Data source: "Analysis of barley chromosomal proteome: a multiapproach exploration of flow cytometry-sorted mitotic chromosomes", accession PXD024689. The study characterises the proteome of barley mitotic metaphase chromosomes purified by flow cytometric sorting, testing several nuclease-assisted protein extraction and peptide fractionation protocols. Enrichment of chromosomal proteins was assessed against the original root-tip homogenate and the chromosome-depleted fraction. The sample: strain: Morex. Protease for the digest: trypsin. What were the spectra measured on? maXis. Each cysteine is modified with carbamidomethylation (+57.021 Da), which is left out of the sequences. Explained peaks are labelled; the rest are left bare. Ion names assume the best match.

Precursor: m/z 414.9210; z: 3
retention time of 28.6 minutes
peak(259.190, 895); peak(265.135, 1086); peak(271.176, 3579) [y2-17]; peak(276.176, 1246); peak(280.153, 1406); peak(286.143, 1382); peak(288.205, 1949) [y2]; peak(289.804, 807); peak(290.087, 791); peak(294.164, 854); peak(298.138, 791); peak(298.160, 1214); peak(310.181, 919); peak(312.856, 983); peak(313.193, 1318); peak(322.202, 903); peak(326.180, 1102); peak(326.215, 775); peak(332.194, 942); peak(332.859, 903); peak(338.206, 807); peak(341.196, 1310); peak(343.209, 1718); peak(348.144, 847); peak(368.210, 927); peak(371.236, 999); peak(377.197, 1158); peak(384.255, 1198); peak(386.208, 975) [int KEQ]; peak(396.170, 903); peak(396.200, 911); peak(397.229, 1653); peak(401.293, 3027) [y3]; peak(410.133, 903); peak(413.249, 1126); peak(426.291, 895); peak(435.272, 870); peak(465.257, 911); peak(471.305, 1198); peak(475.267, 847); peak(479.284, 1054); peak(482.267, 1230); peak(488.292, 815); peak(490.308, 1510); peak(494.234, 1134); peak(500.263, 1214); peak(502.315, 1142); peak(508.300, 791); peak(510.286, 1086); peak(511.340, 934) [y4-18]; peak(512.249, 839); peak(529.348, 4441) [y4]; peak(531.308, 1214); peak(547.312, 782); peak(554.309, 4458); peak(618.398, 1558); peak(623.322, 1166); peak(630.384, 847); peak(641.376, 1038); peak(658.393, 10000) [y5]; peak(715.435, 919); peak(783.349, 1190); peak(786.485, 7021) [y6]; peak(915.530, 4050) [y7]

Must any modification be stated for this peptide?
No reportable modification.

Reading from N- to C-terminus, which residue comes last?
It is arginine (R).

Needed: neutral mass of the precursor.
By the relation M = (m/z − 1.00728) × 3, M is 1241.741 Da.

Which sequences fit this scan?
* ITLEKEQLLR: near certain

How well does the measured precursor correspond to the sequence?
A theoretical m/z of 414.9187 puts the error at +5.5 ppm.